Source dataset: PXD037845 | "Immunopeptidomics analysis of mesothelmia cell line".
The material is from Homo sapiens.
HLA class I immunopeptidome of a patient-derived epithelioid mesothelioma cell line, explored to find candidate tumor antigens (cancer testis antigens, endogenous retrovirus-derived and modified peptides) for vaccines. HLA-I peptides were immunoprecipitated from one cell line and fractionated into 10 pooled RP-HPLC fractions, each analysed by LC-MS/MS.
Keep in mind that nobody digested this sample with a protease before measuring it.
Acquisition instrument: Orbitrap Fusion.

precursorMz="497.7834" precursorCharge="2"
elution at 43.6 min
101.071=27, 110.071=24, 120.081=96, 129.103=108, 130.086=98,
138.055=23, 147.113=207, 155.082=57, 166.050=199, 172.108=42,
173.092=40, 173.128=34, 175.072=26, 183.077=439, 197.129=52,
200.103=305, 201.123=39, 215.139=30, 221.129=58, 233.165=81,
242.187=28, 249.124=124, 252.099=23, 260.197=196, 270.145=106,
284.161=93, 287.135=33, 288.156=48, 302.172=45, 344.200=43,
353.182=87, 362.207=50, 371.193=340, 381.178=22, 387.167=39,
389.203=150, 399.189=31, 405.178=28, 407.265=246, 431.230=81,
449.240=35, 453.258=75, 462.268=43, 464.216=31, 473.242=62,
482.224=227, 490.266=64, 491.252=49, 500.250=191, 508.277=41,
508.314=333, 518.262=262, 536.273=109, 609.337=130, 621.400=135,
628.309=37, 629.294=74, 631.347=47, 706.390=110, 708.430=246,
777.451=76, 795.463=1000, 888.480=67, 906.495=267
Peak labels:
* 147.113 = y_1 +K
* 260.197 = y_2 +I
* 407.265 = y_3 +F
* 508.314 = y_4 +T
* 621.400 = y_5 +L
* 708.430 = y_6 +S
* 795.463 = y_7 +S
* 462.268 = y_8^2+ +Q
* 200.103 = b_2 +AQ
* 287.135 = b_3 +S
* 129.103 = y_1-H2O
* 130.086 = y_1-NH3
* 242.187 = y_2-H2O
* 777.451 = y_7-H2O
* 906.495 = y_8-NH3
* 453.258 = y_8-H2O^2+
* 183.077 = b_2-NH3
* 172.108 = a_2
* 173.128 = int. SL-CO
* 175.072 = int. SS
* 197.129 = int. LT-H2O
* 201.123 = int. SL
* 215.139 = int. LT
* 221.129 = int. TF-CO
* 249.124 = int. TF
* 270.145 = int. SSL-H2O
* 284.161 = int. SLT-H2O
* 288.156 = int. SSL
* 302.172 = int. SLT
* 344.200 = int. LTF-H2O
* 362.207 = int. LTF
* 389.203 = int. SSLT
* 449.240 = int. SLTF
* 101.071 = imm. Q
* 120.081 = imm. F
Assignment: AQSSLTFIK [99%]
Elemental formula: C45H75N11O14; Monoisotopic mass: 993.5495 Da; Share of listed intensity explained: 66%; Bonds covered: 8 of 8; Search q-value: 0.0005; Organism: Homo sapiens; Residues the ladder does not order: none